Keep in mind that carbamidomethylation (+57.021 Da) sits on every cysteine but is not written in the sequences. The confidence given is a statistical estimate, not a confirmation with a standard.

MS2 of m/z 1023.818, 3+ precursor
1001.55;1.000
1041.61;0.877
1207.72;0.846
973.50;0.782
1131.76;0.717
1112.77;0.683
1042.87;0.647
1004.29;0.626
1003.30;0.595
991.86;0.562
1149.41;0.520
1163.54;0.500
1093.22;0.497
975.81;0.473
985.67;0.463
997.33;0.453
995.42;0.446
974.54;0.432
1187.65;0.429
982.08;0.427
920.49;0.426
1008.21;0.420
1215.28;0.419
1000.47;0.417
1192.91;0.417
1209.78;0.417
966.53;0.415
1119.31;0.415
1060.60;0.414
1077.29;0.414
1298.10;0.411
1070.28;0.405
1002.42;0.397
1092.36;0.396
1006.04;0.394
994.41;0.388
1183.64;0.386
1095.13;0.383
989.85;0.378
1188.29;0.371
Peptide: KNPSGSWESWVMDAYTSAVSLSATGFYK (confidence 60%)
Precursor neutral mass: 3068.432 Da
Matched peaks:
m/z 920.49: b16^2
m/z 973.50: y9 or b9

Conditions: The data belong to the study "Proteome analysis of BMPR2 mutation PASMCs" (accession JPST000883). Sample from Mus musculus. The sample: material: pulmonary artery smooth muscle cells; treatment: hypoxia. Enzyme: trypsin. Instrument for these spectra: Orbitrap Fusion ETD. The fragment scans are low resolution (about ±0.5 m/z).